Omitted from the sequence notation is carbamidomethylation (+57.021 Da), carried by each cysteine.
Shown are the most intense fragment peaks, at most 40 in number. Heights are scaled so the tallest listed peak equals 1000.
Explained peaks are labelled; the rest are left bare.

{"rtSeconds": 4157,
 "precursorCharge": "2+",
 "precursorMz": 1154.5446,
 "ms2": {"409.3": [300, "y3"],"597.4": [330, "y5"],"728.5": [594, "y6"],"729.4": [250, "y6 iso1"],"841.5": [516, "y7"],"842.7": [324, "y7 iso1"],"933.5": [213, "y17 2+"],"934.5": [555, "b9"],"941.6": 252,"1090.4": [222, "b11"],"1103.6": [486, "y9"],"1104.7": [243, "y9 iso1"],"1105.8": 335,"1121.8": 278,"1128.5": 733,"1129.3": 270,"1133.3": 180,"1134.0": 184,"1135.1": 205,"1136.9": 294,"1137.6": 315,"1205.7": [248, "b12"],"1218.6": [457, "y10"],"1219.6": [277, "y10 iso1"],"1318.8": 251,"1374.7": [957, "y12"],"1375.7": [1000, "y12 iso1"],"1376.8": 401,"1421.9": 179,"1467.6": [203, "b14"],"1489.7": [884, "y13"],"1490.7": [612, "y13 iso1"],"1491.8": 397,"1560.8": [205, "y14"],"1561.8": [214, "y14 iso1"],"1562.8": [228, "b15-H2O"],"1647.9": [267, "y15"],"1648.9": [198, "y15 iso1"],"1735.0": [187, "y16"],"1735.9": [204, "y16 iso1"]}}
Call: TIIDMSSAN(+0.98)GVDYVIMGMPHR (0.99)
Mods: deamidation on N9
Calculated mass: 2307.0698 Da
Share of listed intensity explained: 70%
Cleavages seen: 12 of 20
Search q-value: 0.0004
Protein match: 2-oxoglutarate dehydrogenase complex component E1 (Ogdh, Q60597)
Taxon: Mus musculus
Neutral mass: 2307.075 Da

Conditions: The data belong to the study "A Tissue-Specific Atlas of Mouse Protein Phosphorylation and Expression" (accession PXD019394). Source species: Mus musculus. Experimental condition: run type: fraction series; material: brain; extract: whole proteome, in-gel tryptic digest; fraction: 5. Protein cleavage by trypsin. The instrument in this experiment was LTQ Orbitrap; ions were fragmented by CID. Expect fragment mass errors of up to 0.5 m/z.